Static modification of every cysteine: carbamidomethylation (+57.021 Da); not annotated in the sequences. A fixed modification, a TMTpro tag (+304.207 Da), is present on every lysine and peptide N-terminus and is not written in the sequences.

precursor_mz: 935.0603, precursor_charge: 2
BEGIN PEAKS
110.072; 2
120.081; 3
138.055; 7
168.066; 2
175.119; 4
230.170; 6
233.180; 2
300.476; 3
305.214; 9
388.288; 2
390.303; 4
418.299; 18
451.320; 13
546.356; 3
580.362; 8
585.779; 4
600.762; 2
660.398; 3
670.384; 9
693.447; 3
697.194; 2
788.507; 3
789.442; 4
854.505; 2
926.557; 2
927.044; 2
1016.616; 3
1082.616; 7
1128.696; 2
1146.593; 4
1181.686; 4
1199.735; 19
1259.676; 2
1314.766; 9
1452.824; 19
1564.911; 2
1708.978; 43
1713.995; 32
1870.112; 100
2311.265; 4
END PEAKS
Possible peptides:
- LHDAIVEVVTSLLR 99%
Mods: only the fixed ones
Elemental formula: C78[13C]7H146N20[15N]2O24
Calculated monoisotopic mass: 1868.1056 Da
Share of listed intensity explained: 24%
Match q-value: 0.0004
Protein: Dynamin-1-like protein (DNM1L, A0A9F3QTF0)
Protein positions: 505-518
Organism: Python bivittatus
Labelled peaks: 110.07 = H immonium, 175.12 = y1, 305.21 = intact tag, 390.30 = a1, 418.30 = b1, 670.38 = b3, 854.51 = b5, 1082.62 = b7, 1128.70 = y10, 1181.69 = b8, 1199.74 = y11, 1314.77 = y12

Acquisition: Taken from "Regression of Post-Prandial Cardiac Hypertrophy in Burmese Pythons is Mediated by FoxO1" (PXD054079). This sample is of Python bivittatus origin. Peptides were produced with trypsin as the protease. Instrument: Q Exactive HF-X. Multiply charged fragments may be listed at their singly charged m/z, since the data were charge-deconvoluted.